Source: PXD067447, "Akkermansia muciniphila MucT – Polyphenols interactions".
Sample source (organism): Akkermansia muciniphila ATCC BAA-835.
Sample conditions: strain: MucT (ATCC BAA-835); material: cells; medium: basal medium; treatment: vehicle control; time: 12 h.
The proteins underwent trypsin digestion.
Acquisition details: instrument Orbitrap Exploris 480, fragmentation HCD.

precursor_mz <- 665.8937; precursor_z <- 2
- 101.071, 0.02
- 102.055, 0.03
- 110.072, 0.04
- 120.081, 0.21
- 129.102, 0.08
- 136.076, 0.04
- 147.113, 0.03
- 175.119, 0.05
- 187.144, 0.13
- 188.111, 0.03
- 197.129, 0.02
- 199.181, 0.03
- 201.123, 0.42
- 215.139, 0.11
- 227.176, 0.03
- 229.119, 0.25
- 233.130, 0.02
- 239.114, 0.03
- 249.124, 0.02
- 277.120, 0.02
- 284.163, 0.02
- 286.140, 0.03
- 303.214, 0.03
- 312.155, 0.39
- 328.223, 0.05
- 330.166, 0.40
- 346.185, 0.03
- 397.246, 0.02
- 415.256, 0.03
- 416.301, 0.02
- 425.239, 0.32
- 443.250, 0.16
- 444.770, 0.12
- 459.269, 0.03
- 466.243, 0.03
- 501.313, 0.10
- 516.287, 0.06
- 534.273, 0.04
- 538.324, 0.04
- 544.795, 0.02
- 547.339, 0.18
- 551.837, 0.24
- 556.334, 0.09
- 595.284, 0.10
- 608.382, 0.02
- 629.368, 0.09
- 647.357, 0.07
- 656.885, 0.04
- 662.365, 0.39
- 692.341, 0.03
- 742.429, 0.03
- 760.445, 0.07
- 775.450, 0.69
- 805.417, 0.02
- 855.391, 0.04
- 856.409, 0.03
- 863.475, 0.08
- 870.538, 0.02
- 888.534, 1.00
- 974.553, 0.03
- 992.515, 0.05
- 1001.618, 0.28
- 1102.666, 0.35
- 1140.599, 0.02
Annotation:
129.102: y1-18
147.113: y1
187.144: IT-28 internal
197.129: IT-18 internal
199.181: IL-28 internal
201.123: a2
215.139: IT internal
227.176: IL internal
229.119: b2
303.214: y2
312.155: b3-18
328.223: ITI internal
330.166: b3
415.256: a4
416.301: y3
425.239: b4-18
443.250: b4
444.770: y7^2
501.313: y8^2
538.324: b5-18
547.339: y4
551.837: y9^2
556.334: b5
608.382: y10^2
656.885: p-18^2
662.365: y5
775.450: y6
888.534: y7
1001.618: y8
1102.666: y9
Sequence: DITILIDMIRK, very strong
Modifications: none
Share of listed intensity explained: 80%
Cleavages seen: 10 of 10
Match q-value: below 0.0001
Order taken from the database: none